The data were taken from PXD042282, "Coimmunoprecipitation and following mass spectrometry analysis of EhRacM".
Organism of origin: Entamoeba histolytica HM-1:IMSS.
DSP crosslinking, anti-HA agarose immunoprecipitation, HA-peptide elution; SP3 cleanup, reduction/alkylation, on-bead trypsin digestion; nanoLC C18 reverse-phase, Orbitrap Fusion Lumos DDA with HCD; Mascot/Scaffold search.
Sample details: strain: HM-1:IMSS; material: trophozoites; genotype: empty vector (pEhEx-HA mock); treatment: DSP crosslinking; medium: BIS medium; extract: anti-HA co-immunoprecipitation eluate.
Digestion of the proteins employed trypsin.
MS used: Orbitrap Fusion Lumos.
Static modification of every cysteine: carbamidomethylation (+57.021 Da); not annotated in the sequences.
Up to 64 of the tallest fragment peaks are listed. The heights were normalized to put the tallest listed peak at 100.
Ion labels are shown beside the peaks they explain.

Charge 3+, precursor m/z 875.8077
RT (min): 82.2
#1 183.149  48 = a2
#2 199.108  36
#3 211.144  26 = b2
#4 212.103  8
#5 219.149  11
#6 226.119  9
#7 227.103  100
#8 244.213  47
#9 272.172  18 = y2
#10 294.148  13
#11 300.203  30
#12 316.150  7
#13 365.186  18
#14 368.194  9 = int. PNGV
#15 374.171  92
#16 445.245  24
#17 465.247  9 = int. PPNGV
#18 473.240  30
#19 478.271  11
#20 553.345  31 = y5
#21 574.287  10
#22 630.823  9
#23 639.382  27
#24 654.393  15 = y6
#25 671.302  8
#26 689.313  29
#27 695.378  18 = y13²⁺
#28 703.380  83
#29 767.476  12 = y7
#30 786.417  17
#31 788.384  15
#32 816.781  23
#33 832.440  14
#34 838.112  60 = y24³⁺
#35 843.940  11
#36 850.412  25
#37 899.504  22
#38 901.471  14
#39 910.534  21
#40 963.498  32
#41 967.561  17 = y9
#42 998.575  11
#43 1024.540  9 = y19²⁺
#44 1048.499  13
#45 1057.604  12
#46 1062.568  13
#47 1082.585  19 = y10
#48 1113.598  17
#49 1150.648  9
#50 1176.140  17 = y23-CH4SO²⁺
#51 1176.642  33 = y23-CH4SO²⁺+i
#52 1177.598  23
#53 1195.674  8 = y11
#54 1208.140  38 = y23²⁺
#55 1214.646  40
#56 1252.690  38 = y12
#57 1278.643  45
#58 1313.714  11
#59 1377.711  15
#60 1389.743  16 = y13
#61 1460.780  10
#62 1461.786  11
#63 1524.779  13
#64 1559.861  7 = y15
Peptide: LPPNGVIVM[+15.9949]EGLHGIDEALTPAIPR
Confidence: high
PTMs: oxidation on M9; Molecular formula: C117H193N31O35S; Precursor mass error: +0.6 ppm; Explained intensity: 30%; Cleavages seen: 13 of 24; Taxon: Entamoeba histolytica; Neutral mass: 2624.401 Da